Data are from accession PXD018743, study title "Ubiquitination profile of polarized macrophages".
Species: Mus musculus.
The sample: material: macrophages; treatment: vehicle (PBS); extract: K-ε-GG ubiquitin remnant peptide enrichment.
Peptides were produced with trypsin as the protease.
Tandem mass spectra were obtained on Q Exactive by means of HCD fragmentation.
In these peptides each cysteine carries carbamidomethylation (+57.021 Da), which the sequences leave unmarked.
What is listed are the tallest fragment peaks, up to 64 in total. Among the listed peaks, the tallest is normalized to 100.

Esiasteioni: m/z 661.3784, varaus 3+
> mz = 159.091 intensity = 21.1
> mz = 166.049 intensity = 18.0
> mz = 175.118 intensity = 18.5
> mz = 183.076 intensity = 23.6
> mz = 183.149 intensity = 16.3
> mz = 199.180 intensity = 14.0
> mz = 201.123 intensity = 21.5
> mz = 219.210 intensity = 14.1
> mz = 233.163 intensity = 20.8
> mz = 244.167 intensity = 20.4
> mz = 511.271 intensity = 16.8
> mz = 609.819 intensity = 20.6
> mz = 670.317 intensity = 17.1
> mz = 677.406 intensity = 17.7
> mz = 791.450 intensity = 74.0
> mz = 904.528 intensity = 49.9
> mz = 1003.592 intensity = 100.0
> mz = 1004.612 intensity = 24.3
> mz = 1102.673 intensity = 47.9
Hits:
1) AQENLNPLVVLNLFK[+114.0429]R - fairly high, 90%
Elemental formula: C89H148N26O25 | Precursor mass error: +1.2 ppm | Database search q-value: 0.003 | From protein: DNA-directed RNA polymerase subunit (Polr3a, B2RXC6) | Taxon: Mus musculus
Marked peaks: {"y1": 175.12, "y4": 677.41, "y5": 791.45, "y6": 904.53, "y7": 1003.59, "y8": 1102.67, "b6": 670.32, "b2-NH3": 183.08}